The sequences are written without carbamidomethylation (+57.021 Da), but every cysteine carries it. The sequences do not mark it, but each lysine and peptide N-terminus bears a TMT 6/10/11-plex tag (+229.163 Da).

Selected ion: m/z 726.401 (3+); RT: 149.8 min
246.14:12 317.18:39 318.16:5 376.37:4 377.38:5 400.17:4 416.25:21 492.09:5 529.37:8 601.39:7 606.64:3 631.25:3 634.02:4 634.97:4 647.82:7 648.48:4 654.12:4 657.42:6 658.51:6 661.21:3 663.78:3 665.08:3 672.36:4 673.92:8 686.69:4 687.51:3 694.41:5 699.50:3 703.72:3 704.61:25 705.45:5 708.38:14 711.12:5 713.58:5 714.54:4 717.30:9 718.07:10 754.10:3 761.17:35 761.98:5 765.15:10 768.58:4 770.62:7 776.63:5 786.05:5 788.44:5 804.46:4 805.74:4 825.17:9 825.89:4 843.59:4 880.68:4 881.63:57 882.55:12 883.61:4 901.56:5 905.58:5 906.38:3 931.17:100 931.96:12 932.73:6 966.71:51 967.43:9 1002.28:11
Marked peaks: 246.14 is y2 | 317.18 is y3 | 416.25 is y4 | 529.37 is y5 | 657.42 is y6 | 770.62 is y7 | 804.46 is b6 | 905.58 is b7 | 647.82 is b10++ | 704.61 is b11++ | 761.17 is b12++ | 825.17 is b13++ | 881.63 is b14++ | 931.17 is b15++ | 966.71 is b16++ | 1002.28 is b17++
Leading candidate: TTMAGLTMEELIQLVAAR [0.90]
Mods: only the fixed ones; Theoretical neutral mass: 2176.1799 Da; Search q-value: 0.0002; Taxon: Homo sapiens; Neutral mass: 2176.181 Da

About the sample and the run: The sample analysed here came from Homo sapiens. Protein cleavage by trypsin. Instrument = Orbitrap Fusion; fragmentation = CID. Expect fragment mass errors of up to 0.5 m/z.